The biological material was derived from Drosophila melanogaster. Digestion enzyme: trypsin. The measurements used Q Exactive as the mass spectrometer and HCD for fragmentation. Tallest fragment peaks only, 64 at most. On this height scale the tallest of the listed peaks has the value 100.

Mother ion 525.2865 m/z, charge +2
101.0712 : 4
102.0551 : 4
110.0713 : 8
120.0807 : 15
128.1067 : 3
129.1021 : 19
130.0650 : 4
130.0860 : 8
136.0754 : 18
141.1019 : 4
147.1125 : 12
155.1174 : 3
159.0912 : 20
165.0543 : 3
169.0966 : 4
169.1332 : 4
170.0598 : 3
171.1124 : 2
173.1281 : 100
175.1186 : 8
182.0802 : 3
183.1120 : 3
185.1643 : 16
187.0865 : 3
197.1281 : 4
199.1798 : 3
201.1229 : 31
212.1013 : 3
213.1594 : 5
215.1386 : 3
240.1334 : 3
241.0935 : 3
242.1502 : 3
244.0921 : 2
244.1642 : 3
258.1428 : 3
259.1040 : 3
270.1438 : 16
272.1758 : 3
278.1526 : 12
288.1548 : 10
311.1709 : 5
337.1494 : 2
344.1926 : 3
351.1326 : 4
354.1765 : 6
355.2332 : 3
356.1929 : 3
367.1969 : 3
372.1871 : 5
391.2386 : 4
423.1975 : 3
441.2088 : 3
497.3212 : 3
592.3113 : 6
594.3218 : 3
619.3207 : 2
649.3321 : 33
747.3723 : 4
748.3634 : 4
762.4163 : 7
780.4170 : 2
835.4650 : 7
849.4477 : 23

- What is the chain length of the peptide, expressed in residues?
  Length: 11 residues.

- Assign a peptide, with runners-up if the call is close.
  SLSLGGGSIMK - 0.99

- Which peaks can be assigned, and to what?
  y1-H2O: 129.1021
y1-NH3: 130.0860
y1: 147.1125
int. LG: 171.1124
a2: 173.1281
b2-H2O: 183.1120
b2: 201.1229
int. SLG-H2O: 240.1334
int. SLG: 258.1428
int. GGGS: 259.1040
b3-H2O: 270.1438
y2: 278.1526
b3: 288.1548
y3: 391.2386
y6: 592.3113
y7: 649.3321
y8: 762.4163
y9: 849.4477

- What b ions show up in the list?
  b2 and b3.

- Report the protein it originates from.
  Replication protein A 70 kDa DNA-binding subunit (RPA1, Q24492), residues 375 to 385.

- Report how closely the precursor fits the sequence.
  Referenced to the computed m/z of 525.2866, the error is -0.2 ppm.

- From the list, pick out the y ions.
  y1, y2, y3, y6, y7, y8 and y9.